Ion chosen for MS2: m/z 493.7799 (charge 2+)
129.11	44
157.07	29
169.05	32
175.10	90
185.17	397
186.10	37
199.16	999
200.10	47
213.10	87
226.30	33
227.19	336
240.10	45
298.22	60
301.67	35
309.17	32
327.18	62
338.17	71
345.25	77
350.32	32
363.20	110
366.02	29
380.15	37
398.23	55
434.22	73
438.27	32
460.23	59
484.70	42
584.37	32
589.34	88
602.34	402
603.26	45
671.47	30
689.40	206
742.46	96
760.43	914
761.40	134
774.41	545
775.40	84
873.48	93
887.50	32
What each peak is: [(129.11, "y1-H2O"), (199.16, "a2"), (227.19, "b2"), (298.22, "b3"), (301.67, "y6²⁺"), (363.20, "y3"), (434.22, "y4"), (584.37, "y6-H2O"), (602.34, "y6"), (603.26, "y6 iso1"), (671.47, "y7-H2O"), (689.40, "y7"), (742.46, "y8-H2O"), (760.43, "y8"), (761.40, "y8 iso1"), (873.48, "y9")]
Sequence: IIASPAASEK (99%)
Calculated monoisotopic mass: 985.5444 Da
Precursor mass error: +0.8 ppm
Matched intensity: 64%
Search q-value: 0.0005
Measured neutral mass: 985.545 Da
Residues the ladder does not order: P5-A6, S8-K10

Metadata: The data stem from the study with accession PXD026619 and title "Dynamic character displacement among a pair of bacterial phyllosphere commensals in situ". Organisms in this study: Rhizobium sp. Leaf68 and Sphingomonas sp. Leaf257. Cell pellets lysed in urea with sonication, reduced, alkylated, trypsin digested, C18 desalted; analysed by nanoUPLC on Orbitrap Fusion Tribrid, 3% ACN/0.1% FA resolubilization. Digested with trypsin. Fragment spectra were generated by HCD and measured on Orbitrap Fusion. Fragments were measured at unit resolution, so match them within 0.5 m/z.